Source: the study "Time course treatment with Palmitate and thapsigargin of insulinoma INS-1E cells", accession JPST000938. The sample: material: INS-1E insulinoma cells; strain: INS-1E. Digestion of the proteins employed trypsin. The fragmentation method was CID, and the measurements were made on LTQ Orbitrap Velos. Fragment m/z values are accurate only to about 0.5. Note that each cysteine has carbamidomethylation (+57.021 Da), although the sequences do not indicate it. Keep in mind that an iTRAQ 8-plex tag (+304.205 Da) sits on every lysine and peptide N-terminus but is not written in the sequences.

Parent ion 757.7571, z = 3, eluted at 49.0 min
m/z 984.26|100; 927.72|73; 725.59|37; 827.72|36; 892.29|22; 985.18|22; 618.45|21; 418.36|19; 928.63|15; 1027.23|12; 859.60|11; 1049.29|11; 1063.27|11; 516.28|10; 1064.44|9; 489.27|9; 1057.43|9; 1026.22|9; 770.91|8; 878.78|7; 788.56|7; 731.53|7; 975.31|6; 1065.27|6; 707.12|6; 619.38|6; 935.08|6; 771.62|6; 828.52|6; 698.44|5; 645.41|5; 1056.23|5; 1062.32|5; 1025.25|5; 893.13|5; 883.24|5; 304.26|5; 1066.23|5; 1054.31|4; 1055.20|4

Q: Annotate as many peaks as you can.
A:
  304.26 y2
  516.28 y4
  645.41 y5
  707.12 y12 2+
  770.91 y14 2+
  827.72 y15 2+
  892.29 y16 2+
  927.72 y17 2+
  418.36 b1
  489.27 b2
  618.45 b3
  731.53 b4
  788.56 b5
  859.60 b6
  878.78 b14 2+
  935.08 b15 2+
  1049.29 b17 2+
  619.38 b3 isotope

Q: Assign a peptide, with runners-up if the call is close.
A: LAEIGAPIQGSREELVER
Estimated confidence: 0.99
Competing matches: -

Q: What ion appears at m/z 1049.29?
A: The peak at m/z 1049.29 is assigned to b17 2+, which represents the first 17 residues (LAEIGAPIQGSREELVE), charge 2+.